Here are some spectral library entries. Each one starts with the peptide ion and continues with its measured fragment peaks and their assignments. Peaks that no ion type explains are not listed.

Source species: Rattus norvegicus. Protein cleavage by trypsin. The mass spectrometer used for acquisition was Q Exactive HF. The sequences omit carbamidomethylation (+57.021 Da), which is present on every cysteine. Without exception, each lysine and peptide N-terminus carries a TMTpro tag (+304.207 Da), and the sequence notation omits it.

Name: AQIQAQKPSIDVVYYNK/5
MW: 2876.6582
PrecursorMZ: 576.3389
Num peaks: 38
136.0756 91 immonium Y
157.0970 5 PS-CO internal
167.0814 6 PS-H2O internal
185.0919 10 PS internal
200.1028 4 QA internal
242.1498 4 QI internal
280.1660 6 PSI-H2O internal
298.1761 3 PSI internal
305.2143 36 intact tag
316.1503 3 SID internal
348.2566 4 a1
376.2513 28 b1
413.2029 38 PSID internal
451.3197 25 y1
476.3153 7 a2
504.3101 100 b2
512.2717 10 PSIDV internal
548.3360 8 y2-NH3
561.3681 10 QK internal
565.3628 41 y2
589.3994 6 a3
600.3668 3 b3-NH3
611.3398 3 PSIDVV internal
617.3940 41 b3
632.4056 16 AQK internal
711.4000 4 y3-NH3
728.4261 27 y3
745.4529 18 b4
760.4639 4 QAQK internal
816.4896 12 b5
891.4893 17 y4
944.5522 8 b6
990.5657 4 y5
1348.8557 11 a7
1359.8253 9 b7-NH3
1376.8502 56 b7
1772.0215 3 b11-NH3
1789.0457 15 b11
Confidence: firm

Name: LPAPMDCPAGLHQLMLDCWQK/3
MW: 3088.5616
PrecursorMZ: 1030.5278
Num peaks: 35
110.0713 47 immonium H
159.0918 15 immonium W
169.0973 6 PA internal
226.1188 10 PAG internal
266.1247 6 HQ internal
305.2148 32 intact tag
344.1280 7 PMD internal
390.3040 27 a1
418.2989 100 b1
451.3202 49 y1
579.3790 16 y2
586.3886 39 b3
672.2496 7 PAPMDC internal
765.4583 13 y3
925.4888 29 y4
929.5096 30 b6
1040.5162 25 y5
1089.5400 24 b7
1153.6018 23 y6
1284.6418 26 y7
1314.6471 10 b10
1397.7275 21 y8
1427.7363 19 b11
1508.7598 10 y9-NH3
1525.7849 11 y9
1564.7942 16 b12
1662.8419 29 y10
1692.8519 32 b13
1805.9375 18 b14
1936.9777 10 b15
2001.0375 7 y14
2143.0466 8 y15-H2O
2161.0635 13 y15
2504.1877 15 y18
2672.2803 30 y20
Confidence: firm

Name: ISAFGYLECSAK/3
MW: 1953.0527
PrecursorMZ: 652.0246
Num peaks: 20
120.0808 30 immonium F
136.0757 74 immonium Y
215.1391 4 LE-CO internal
243.1341 6 LE internal
305.2146 14 intact tag
390.3036 6 a1
418.2986 21 b1
451.3202 51 y1
505.3305 7 b2
522.3573 29 y2
576.3680 24 b3
609.3897 31 y3
723.4373 18 b4
780.4581 100 b5
880.4501 4 y5-H2O
898.4574 11 y5
915.5269 19 a6
943.5215 64 b6
1056.6062 9 b7
1185.6493 7 b8
Confidence: firm

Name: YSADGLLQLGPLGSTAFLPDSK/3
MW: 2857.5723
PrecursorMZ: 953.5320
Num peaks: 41
120.0808 4 immonium F
136.0758 4 immonium Y
155.0816 2 GP internal
183.1492 8 PL-CO internal
211.1442 4 PL internal
242.1501 6 LQ internal
268.1658 6 LGP internal
299.1715 2 QLG internal
305.2145 3 intact tag
325.1874 2 GPLG internal
451.3200 9 y1
468.2780 5 b1
538.3524 17 y2
555.3102 3 b2
626.3482 3 b3
653.3802 6 y3
732.4221 4 y4-H2O
741.3741 10 b4
750.4321 100 y4
798.3950 24 b5
863.5161 18 y5
883.4853 8 a6
893.4696 2 b6-H2O
911.4796 58 b6
1006.5564 3 b7-H2O
1010.5846 14 y6
1024.5638 45 b7
1081.6237 7 y7
1124.6301 3 a8
1134.6136 3 b8-H2O
1152.6229 38 b8
1182.6687 3 y8
1237.7144 2 a9
1247.6936 3 b9-H2O
1265.7073 29 b9
1269.7036 2 y9
1305.7065 3 b10-NH3
1322.7288 29 b10
1326.7261 4 y10
1532.8638 2 b12
1593.8861 2 y13
Confidence: firm

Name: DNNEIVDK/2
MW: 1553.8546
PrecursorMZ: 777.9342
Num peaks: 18
305.2144 30 intact tag
420.2413 52 b1
451.3199 100 y1
506.2870 5 a2
534.2844 17 b2
566.3467 65 y2
648.3280 34 b3
665.4154 63 y3
760.3476 6 b4-NH3
862.4572 21 a5
873.4274 7 b5-NH3
890.4537 45 b5
907.5389 7 y5
989.5225 22 b6
1021.5845 12 y6
1086.5354 5 b7-H2O
1104.5490 100 b7
1118.6022 7 y7-NH3
Confidence: firm

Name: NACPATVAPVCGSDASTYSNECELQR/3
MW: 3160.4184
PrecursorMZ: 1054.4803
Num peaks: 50
141.1022 4 PA-CO internal
169.0971 5 PA internal
169.1335 12 PV-CO internal
175.1189 11 y1
197.1284 6 PV internal
252.1344 29 PAT-H2O internal
270.1448 5 PAT internal
303.1776 7 y2
305.0915 3 CGS internal
357.1591 9 PVC internal
416.2616 9 y3
419.2574 8 b1
420.1183 7 CGSD internal
490.2946 12 b2
491.1557 4 SNEC internal
501.2146 3 PVCGS internal
545.3038 4 y4
616.2395 11 PVCGSD internal
622.3302 9 a3
650.3251 100 b3
705.3349 14 y5
747.3776 8 b4
790.4199 4 a5
818.4150 29 b5
834.3771 8 y6
891.4678 5 a6
901.4517 51 b6-H2O
919.4625 47 b6
948.4202 14 y7
990.5361 5 a7
1000.5205 39 b7-H2O
1018.5307 41 b7
1035.4525 38 y8
1071.5570 3 b8-H2O
1089.5686 80 b8
1198.5160 31 y9
1285.6904 8 b10
1299.5638 25 y10
1369.5756 3 y11-NH3
1386.5959 37 y11
1457.6331 24 y12
1572.6606 11 y13
1659.6909 7 y14
1698.6984 3 y15-H2O
1716.7136 17 y15
1859.7240 3 y16-NH3
1876.7440 13 y16
2054.8513 5 y18-H2O
2072.8667 23 y18
2143.9006 4 y19
Confidence: firm